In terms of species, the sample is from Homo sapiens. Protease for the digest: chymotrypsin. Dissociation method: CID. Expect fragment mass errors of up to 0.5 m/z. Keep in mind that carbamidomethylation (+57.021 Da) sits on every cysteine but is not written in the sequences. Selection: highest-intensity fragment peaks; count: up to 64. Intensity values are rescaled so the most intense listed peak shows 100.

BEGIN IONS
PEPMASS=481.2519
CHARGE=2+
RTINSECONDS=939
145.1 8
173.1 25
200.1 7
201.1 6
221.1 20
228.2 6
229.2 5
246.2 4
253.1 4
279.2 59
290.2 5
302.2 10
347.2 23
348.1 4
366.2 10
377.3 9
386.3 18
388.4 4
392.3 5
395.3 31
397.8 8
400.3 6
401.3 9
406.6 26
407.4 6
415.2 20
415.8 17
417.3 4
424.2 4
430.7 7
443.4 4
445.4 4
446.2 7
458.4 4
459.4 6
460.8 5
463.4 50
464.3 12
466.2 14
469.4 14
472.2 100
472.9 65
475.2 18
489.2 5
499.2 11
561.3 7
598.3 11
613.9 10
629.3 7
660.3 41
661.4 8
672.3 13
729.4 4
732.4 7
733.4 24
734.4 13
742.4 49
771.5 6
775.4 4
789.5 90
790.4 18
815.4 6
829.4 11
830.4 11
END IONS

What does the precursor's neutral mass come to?
Result 960.489 Da; calc: (m/z − 1.00728) × 2.

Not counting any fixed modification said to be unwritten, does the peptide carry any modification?
No modification to report.

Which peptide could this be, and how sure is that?
  TAEGKGQGTL	high, 99%

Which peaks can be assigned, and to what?
145.1 is a2 | 173.1 is b2 | 290.2 is y3 | 302.2 is b3 | 395.3 is y8^2+ | 401.3 is y4-NH3 | 415.8 is b9^2+ | 472.2 is precursor-H2O^2+ | 475.2 is y5 | 660.3 is y7 | 661.4 is y7 M+1 | 672.3 is b7 | 729.4 is b8 | 771.5 is y8-H2O | 789.5 is y8 | 790.4 is y8 M+1 | 830.4 is b9

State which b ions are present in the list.
b2, b3, b7, b8 and b9.

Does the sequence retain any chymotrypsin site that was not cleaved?
None were missed.

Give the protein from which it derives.
Complement C3 (C3, P01024), residues 1333 to 1342.

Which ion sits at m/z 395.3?
For m/z 395.3, the assignment is y8^2+: the last 8 residues (EGKGQGTL), charge 2+.